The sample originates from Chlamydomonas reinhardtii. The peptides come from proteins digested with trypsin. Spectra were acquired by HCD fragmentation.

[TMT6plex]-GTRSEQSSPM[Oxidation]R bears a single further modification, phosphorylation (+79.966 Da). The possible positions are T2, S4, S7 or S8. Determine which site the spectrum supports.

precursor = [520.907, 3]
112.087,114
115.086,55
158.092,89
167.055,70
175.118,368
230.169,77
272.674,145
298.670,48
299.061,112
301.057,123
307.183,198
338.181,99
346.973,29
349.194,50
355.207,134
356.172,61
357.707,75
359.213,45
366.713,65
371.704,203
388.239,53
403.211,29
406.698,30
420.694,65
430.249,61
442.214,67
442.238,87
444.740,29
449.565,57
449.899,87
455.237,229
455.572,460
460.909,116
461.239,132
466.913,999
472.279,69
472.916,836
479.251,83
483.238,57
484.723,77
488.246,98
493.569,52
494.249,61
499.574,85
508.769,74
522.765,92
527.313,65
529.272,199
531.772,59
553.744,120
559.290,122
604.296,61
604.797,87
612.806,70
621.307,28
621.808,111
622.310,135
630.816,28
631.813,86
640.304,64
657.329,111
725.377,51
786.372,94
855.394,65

S4 carries the modification: [TMT6plex]-GTRS[Phospho]EQSSPM[Oxidation]R. There is a fit between b3++ at 272.674 and b2 at 388.239 and S4, and none between b3++ at 272.674 and b2 at 388.239 and T2. It is S4, and not S7, that fits b4++ at 356.172, b5++ at 420.694 and b6++ at 484.723. A modification at S4 accounts for b4++ at 356.172, b5++ at 420.694 and b6++ at 484.723, whereas one at S8 does not.

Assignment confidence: 99%
Identified fragments: 175.12 [y1]; 371.70 [b5-H3PO4++]; 529.27 [y5-CH4SO]; 307.18 [b4-H3PO4++]; 272.67 [b3++]; 355.21 [y3-CH4SO]; 112.09 [R-NH3 immonium]; 657.33 [y6-CH4SO]; 488.25 [precursor-H3PO4+++]; 786.37 [y7-CH4SO]; 522.77 [b8-H3PO4++]; 158.09 [y1-NH3]; 442.24 [y4-CH4SO]; 499.57 [precursor-CH4SO+++]; 479.25 [b7-H3PO4++]; 230.17 [whole tag]; 484.72 [b6++]; 527.31 [b3-NH3]; 420.69 [b5++]; 356.17 [b4++]; 388.24 [b2]